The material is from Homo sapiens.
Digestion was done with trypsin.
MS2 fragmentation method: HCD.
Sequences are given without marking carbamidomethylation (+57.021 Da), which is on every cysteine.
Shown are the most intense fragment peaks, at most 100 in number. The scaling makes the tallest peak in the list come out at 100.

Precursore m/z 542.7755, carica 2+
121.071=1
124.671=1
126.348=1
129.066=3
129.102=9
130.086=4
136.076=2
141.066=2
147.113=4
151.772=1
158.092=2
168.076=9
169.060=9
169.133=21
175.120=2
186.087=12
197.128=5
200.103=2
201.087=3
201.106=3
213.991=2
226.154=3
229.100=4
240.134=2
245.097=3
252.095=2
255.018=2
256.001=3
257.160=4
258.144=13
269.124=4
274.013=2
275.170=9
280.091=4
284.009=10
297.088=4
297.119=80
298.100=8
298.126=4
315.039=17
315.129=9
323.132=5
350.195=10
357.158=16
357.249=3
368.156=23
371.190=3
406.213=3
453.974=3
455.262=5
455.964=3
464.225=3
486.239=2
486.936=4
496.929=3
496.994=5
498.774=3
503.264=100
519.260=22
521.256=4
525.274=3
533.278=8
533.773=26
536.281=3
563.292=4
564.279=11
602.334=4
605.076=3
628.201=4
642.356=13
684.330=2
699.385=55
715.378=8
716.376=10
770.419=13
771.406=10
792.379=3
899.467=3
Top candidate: QGQ[Deamidated]APVPMQK
Probability correct: 99%
Other candidates: none in contention
PTMs: deamidation on Q3; Precursor error: -1.7 ppm; Taxon: Homo sapiens; Neutral mass: 1083.536 Da
Marked peaks: 147.113 (y1) | 275.170 (y2) | 406.213 (y3) | 503.264 (y4) | 602.334 (y5) | 699.385 (y6) | 350.195 (y6 2+) | 770.419 (y7) | 899.467 (y8) | 186.087 (b2) | 315.129 (b3) | 129.102 (y1-H2O) | 130.086 (y1-NH3) | 257.160 (y2-H2O) | 258.144 (y2-NH3) | 486.239 (y4-NH3) | 168.076 (b2-H2O) | 169.060 (b2-NH3) | 297.119 (b3-H2O) | 298.100 (b3-NH3) | 368.156 (b4-H2O) | 564.279 (b6-H2O) | 792.379 (b8-H2O) | 158.092 (a2) | 533.773 (precursor-H2O 2+) | 169.133 (internal PV-CO) | 197.128 (internal PV) | 201.087 (internal Q[Deamidated]A) | 201.106 (internal PM-CO) | 229.100 (internal PM) | 357.158 (internal PMQ)